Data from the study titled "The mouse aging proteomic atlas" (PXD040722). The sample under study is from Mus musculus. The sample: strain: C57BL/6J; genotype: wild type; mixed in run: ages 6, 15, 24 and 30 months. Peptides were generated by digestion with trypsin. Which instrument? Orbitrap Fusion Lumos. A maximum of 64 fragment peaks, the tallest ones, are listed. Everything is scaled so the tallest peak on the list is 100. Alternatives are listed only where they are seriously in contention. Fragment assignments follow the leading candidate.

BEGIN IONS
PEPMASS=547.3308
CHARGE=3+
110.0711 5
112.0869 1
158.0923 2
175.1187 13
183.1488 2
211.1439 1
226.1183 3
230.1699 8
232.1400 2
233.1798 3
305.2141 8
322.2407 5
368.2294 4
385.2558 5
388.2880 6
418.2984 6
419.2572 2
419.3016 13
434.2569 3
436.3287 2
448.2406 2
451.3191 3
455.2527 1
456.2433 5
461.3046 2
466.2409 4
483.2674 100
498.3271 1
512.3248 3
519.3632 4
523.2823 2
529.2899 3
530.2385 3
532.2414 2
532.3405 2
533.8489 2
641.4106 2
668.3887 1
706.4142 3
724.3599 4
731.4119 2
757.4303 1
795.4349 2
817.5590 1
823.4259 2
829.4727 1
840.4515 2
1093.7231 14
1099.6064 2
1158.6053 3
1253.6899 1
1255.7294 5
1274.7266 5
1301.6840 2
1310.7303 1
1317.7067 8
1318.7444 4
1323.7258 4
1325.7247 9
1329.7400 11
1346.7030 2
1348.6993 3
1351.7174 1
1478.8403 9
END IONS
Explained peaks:
175.1187,y1
385.2558,y3
817.5590,y4
523.2823,b1
724.3599,b3
823.4259,b4
1255.7294,b5
158.0923,y1-NH3
368.2294,y3-NH3
795.4349,a4
112.0869,R-NH3 immonium
305.2141,whole tag
Best match: (+304.21)-W(+31.99)SNVK(+304.21)PIR (0.40) / other (0.60)